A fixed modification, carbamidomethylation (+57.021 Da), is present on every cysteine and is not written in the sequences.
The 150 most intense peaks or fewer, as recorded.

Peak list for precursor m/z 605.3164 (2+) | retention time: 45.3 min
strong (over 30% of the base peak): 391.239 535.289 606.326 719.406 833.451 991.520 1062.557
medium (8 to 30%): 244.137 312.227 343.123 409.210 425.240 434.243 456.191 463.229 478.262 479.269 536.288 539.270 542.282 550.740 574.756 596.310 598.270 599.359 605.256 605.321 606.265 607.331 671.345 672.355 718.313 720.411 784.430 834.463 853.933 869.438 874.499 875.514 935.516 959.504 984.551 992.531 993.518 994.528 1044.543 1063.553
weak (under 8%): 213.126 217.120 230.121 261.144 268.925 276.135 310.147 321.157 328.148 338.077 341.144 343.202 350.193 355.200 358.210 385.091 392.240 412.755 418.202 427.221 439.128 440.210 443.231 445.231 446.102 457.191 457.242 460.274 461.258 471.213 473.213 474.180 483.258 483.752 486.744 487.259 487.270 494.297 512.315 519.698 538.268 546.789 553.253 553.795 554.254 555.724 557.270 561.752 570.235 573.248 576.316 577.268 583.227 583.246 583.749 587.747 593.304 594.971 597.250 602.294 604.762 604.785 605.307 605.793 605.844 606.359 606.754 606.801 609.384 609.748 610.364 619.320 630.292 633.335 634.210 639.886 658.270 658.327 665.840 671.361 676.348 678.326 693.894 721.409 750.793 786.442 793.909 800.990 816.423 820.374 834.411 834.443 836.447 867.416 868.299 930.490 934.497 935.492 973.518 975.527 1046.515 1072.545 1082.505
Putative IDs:
1) FAGTNIAGSPFK, probability 99%
Modified residues: none | Cleavages seen: 8 of 11 | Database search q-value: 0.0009 | Measured neutral mass: 1208.618 Da
Assignments:
276.135  b3+
391.239  y3+
392.240  y3+ iso1
473.213  b5-H2O+
478.262  y4+
479.269  y4+ iso1
487.259  y10-H2O++
535.289  y5+
536.288  y5+ iso1
596.310  precursor-H2O++
719.406  y7+
720.411  y7+ iso1
721.409  y7+ iso2
816.423  y8-NH3+
833.451  y8+
934.497  y9+
973.518  y10-H2O+
991.520  y10+
992.531  y10+ iso1
1044.543  y11-H2O+
1062.557  y11+
1063.553  y11+ iso1

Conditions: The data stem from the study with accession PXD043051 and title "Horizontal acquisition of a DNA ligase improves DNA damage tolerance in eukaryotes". Organism(s): Adineta vaga. The sample: material: whole animal soluble protein extract. The protease used was trypsin. The instrument in this experiment was timsTOF Pro.